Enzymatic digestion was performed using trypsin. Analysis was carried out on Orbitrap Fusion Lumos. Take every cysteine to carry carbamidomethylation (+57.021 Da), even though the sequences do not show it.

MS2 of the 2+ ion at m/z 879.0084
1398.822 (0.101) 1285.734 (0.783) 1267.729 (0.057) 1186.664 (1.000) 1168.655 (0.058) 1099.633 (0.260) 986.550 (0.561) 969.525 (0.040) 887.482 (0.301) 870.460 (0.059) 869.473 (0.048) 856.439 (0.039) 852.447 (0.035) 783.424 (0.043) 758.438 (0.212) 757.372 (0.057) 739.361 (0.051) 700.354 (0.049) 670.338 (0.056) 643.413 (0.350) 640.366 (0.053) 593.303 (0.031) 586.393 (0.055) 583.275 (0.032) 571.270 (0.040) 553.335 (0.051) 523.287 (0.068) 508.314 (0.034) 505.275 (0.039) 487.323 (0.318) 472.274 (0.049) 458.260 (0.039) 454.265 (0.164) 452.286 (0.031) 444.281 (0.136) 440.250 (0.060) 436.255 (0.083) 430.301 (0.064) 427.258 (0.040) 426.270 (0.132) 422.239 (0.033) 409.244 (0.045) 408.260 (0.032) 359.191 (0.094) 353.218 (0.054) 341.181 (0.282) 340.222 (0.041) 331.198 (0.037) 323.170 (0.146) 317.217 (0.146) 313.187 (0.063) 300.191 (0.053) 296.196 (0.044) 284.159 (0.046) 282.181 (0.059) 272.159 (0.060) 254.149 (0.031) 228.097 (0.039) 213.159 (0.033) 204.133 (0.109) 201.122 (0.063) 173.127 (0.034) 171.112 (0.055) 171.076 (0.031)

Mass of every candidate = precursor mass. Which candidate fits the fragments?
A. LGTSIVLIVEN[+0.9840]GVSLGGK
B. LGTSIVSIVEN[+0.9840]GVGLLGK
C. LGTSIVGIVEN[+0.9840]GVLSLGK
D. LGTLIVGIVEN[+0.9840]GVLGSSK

Candidate B.

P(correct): 99%
What each peak is:
| m/z | ion |
|---|---|
| 171.112 | b_2 |
| 173.127 | int SI-CO |
| 201.122 | int SI |
| 204.133 | y_2 |
| 213.159 | int IV |
| 254.149 | b_3-H2O |
| 272.159 | b_3 |
| 300.191 | y_3-NH3 |
| 317.217 | y_3 |
| 331.198 | a_4 |
| 341.181 | b_4-H2O |
| 359.191 | b_4 |
| 430.301 | y_4 |
| 444.281 | a_5 |
| 454.265 | b_5-H2O |
| 472.274 | b_5 |
| 487.323 | y_5 |
| 553.335 | b_6-H2O |
| 586.393 | y_6 |
| 640.366 | b_7-H2O |
| 643.413 | y_7 |
| 758.438 | y_8 |
| 869.473 | y_9-H2O |
| 870.460 | y_9-NH3 |
| 887.482 | y_9 |
| 969.525 | y_10-NH3 |
| 986.550 | y_10 |
| 1099.633 | y_11 |
| 1168.655 | y_12-H2O |
| 1186.664 | y_12 |
| 1267.729 | y_13-H2O |
| 1285.734 | y_13 |
| 1398.822 | y_14 |